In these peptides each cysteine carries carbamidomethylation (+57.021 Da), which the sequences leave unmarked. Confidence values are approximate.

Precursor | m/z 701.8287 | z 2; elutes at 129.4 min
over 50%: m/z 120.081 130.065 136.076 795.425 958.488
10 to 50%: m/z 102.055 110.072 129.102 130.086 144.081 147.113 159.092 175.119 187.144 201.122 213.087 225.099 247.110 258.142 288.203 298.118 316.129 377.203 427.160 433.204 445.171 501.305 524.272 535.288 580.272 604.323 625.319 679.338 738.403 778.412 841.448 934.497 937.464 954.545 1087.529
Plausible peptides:
1. [+27.9949]-WTEYGLTFTEK | 90%
Elemental formula: C66H91N13O21
Calculated mass: 1401.6452 Da
Intensity explained: 63%
Cleavages seen: 8 of 10
Annotation: {"E immonium": 102.055, "F immonium": 120.081, "y1-18": 129.102, "y1-17": 130.086, "Y immonium": 136.076, "y1": 147.113, "W immonium": 159.092, "y2-18": 258.142, "b2-18": 298.118, "b2": 316.129, "y3": 377.203, "b3-18": 427.160, "b3": 445.171, "y4": 524.272, "y5": 625.319, "y6": 738.403, "y7": 795.425, "y8": 958.488, "y9": 1087.529}

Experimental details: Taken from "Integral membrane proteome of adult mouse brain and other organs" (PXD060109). Sample origin: Mus musculus. Sample conditions: genotype: wild type; material: heart; extract: integral membrane fraction (carbonate-extracted); time: adult. Proteolytic enzyme: trypsin.